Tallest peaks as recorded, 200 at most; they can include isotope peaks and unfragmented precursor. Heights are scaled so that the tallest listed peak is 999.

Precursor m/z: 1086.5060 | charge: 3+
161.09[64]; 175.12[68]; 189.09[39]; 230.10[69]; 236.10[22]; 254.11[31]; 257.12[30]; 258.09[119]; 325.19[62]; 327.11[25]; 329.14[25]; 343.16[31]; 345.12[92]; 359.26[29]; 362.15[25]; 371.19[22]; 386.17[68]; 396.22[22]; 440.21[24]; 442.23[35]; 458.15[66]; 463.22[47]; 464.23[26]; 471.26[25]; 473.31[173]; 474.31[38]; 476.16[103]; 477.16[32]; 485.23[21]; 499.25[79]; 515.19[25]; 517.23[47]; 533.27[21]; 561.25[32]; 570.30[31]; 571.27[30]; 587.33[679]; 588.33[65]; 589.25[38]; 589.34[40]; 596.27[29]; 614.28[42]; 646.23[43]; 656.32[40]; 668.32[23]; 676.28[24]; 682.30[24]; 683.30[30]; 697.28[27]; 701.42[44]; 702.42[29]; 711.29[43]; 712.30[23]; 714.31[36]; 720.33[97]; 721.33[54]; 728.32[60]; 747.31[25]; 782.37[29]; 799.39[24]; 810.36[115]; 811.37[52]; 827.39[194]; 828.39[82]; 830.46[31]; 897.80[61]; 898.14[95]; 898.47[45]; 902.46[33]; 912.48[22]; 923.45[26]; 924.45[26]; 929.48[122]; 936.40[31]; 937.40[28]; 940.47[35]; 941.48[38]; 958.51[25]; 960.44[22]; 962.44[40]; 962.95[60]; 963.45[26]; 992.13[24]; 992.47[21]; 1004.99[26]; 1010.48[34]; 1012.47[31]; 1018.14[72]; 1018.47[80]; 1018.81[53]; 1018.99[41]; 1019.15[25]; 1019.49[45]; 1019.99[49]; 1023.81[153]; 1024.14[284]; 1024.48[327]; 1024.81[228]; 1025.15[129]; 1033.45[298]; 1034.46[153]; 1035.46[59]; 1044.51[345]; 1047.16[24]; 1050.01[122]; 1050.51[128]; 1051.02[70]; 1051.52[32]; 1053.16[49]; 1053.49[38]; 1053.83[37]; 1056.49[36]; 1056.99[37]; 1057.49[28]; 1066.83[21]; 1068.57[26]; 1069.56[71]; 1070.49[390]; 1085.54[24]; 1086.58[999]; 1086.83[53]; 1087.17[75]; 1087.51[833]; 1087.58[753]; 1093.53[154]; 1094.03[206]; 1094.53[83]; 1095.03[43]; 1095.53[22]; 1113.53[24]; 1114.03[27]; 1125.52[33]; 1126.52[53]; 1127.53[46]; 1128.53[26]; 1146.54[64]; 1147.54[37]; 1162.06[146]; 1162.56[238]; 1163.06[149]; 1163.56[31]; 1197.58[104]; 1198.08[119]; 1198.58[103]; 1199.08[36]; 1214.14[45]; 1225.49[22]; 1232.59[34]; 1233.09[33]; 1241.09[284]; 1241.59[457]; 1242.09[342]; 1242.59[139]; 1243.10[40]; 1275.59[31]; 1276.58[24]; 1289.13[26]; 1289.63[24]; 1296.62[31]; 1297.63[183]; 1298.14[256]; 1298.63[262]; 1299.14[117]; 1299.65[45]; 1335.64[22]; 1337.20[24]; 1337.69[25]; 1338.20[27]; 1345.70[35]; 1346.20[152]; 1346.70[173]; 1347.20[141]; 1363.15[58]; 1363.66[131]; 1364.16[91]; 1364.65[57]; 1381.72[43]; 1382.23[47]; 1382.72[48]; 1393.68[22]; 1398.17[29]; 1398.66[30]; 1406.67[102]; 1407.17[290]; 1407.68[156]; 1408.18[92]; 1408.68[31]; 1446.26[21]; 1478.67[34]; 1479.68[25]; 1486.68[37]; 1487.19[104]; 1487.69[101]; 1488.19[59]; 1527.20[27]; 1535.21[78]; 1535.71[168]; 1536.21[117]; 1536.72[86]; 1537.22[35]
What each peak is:
y1 175.12
y5 463.22
y8 720.33
y10 936.40
y11 1033.45
y11++ 517.23
y12 1146.54
y13 1275.59
y20++ 1050.01
y21++ 1093.53
y22++ 1162.06
y23++ 1197.58
y24++ 1241.09
y25++ 1297.63
y26++ 1363.15
y27++ 1406.67
y28++ 1486.68
y29++ 1535.21
y29+++ 1023.81
b2 189.09
b19++ 1056.49
y24-NH3++ 1232.59
y25-NH3++ 1289.13
b5-H2O 515.19
b6-H2O 646.23
a2 161.09
int. SPC[+57.0215]-H2O 327.11
int. SPC[+57.0215] 345.12
int. PC[+57.0215]SM 476.16
int. PC[+57.0215]SMI 589.25
int. PC[+57.0215]SMIS 676.28
y5 13C 464.23
int. PC[+57.0215]SM 13C 477.16
y8 13C 721.33
y10 13C 937.40
y29+++ 13C 1024.14
y29+++ 13C2 1024.48
y29+++ 13C3 1024.81
y11 13C 1034.46
y11 13C2 1035.46
y20++ 13C 1050.51
y20++ 13C2 1051.02
y20++ 13C3 1051.52
b19++ 13C 1056.99
b19++ 13C2 1057.49
y21++ 13C 1094.03
y21++ 13C2 1094.53
y21++ 13C3 1095.03
y12 13C 1147.54
y22++ 13C 1162.56
y22++ 13C2 1163.06
y22++ 13C3 1163.56
y23++ 13C 1198.08
y23++ 13C2 1198.58
y23++ 13C3 1199.08
y24-NH3++ 13C 1233.09
y24++ 13C 1241.59
y24++ 13C2 1242.09
y24++ 13C3 1242.59
y13 13C 1276.58
y25-NH3++ 13C 1289.63
y25++ 13C 1298.14
y25++ 13C2 1298.63
y25++ 13C3 1299.14
y26++ 13C 1363.66
y26++ 13C2 1364.16
y26++ 13C3 1364.65
y27++ 13C 1407.17
y27++ 13C2 1407.68
y27++ 13C3 1408.18
y28++ 13C 1487.19
y28++ 13C2 1487.69
y28++ 13C3 1488.19
y29++ 13C 1535.71
y29++ 13C2 1536.21
Top hit: TSPC[+57.0215]SMISAHSPRPLSC[+57.0215]LELPSEGAEGSGSR [near certain]
Chemical formula: C132H217N41O49S3
Monoisotopic mass: 3256.4911 Da
Precursor error: +1.6 ppm
Explained intensity: 46%
Backbone bonds with an ion: 17 of 30
Neutral mass: 3256.496 Da

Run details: The sample under study is from Homo sapiens. Recorded for this sample: clinical group: histologically normal; time: adult; material: CD4+ T cells; extract: basic reversed-phase peptide fractionation; method: basic reversed-phase fractionation, LTQ Orbitrap Elite; fraction: 22. For digestion, trypsin was used. MS2 fragmentation method: HCD.